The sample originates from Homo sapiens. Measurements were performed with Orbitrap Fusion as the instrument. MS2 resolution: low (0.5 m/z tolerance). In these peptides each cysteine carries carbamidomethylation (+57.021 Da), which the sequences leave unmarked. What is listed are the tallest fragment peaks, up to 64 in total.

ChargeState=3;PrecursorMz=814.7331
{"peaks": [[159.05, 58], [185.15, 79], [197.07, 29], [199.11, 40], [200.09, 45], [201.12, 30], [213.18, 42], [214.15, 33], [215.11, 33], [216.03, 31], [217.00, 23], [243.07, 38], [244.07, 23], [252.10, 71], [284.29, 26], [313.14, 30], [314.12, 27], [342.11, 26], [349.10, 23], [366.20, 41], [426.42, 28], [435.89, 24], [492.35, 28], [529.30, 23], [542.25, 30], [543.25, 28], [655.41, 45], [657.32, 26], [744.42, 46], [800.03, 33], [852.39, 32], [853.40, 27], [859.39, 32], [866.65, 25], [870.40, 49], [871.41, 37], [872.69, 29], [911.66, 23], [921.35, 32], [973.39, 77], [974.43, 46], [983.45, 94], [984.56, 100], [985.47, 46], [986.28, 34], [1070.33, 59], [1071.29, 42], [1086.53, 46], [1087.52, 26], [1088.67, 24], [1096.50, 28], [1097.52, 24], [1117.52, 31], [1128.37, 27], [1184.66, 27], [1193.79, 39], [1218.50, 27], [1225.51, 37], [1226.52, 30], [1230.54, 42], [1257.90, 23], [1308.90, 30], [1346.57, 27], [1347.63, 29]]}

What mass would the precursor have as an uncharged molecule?
Subtract 1.00728 from the m/z and multiply the result by 3: 2441.177 Da.

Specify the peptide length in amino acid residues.
21 amino acid residues.

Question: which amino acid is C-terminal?
K, lysine.

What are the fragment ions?
252.10 (y2), 366.20 (y3), 529.30 (y4), 657.32 (y5), 744.42 (y6), 859.39 (y7), 973.39 (y8), 1086.53 (y9), 1346.57 (y11), 342.11 (b3), 542.25 (b5), 655.41 (b6), 870.40 (b8), 435.89 (b8(2+)), 983.45 (b9), 492.35 (b9(2+)), 1225.51 (b11), 349.10 (y3-NH3), 852.39 (b8-H2O), 1096.50 (b10 or b19(2+)), 974.43 (y8 isotope), 1087.52 (y9 isotope), 1226.52 (b11 isotope)

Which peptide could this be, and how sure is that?
GHFAELSQLLEMLNDSQYNPK[+8.0142]
ID confidence: very strong

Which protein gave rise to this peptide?
ATP-dependent RNA helicase DDX24 (DDX24, Q9GZR7), residues 480 to 500.